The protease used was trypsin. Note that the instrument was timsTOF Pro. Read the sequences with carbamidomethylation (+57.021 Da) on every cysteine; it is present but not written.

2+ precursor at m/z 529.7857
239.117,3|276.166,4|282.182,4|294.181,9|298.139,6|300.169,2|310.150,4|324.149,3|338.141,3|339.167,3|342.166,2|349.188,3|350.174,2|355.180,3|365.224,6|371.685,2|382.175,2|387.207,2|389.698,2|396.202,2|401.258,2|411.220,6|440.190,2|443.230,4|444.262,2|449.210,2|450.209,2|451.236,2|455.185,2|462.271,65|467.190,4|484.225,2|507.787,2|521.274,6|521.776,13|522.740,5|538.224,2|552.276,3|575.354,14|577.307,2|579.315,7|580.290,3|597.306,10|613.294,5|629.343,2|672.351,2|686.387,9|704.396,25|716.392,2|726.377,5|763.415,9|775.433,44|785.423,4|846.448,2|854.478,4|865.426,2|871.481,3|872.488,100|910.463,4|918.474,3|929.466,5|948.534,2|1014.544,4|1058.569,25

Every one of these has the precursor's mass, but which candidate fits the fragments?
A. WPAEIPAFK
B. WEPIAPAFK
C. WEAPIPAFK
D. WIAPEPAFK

A, i.e. WPAEIPAFK.

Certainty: 0.99
Matched peaks:
internal IPA: 282.182
y2: 294.181
internal PAE: 298.139
b3: 355.180
y3: 365.224
y4-H2O: 444.262
y4: 462.271
b4: 484.225
parent-NH3^2+: 521.274
y5: 575.354
internal PAEIPA: 579.315
b5: 597.306
y6-H2O: 686.387
y6: 704.396
y7: 775.433
y8-H2O: 854.478
y8: 872.488
parent: 1058.569